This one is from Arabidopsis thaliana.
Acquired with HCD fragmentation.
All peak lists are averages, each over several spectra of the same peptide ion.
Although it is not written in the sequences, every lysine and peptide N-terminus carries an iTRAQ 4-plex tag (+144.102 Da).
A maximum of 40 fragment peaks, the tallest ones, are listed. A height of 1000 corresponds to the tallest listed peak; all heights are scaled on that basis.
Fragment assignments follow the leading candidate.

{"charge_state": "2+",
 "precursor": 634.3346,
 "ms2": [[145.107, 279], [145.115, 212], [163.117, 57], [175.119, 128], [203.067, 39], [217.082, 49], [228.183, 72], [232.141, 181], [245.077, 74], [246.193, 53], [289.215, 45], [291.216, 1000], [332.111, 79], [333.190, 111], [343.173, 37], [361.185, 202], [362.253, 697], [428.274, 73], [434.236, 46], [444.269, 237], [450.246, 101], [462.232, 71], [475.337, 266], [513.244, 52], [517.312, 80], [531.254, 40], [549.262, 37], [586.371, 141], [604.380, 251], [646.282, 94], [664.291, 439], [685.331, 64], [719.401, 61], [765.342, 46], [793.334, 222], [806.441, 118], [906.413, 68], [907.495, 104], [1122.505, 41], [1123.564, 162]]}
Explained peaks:
- y1 +K, 291.216
- y2 +A, 362.253
- y3 +L, 475.337
- y4 +E, 604.380
- y5 +D, 719.401
- y6 +S, 806.441
- y7 +T, 907.495
- b1 +S, 232.141
- b2 +E, 361.185
- b3 +T, 462.232
- b4 +S, 549.262
- b5 +D, 664.291
- b6 +E, 793.334
- b7 +L, 906.413
- y4-H2O, 586.371
- b2-H2O, 343.173
- b4-H2O, 531.254
- b5-H2O, 646.282
- a2, 333.190
- a3, 434.236
- a6, 765.342
- internal-SD, 203.067
- internal-DE-CO, 217.082
- internal-DE, 245.077
- internal-SDE, 332.111
- intact tag, 145.107
Rank 1: SETSDELAK
Confidence: 99%
Modified residues: only the fixed ones | Calculated monoisotopic mass: 1266.6547 Da | Intensity explained: 78% | Source protein: Chlorophyll a-b binding protein CP26, chloroplastic (LHCB5, Q9XF89) | Order not fixed by the main ion series: none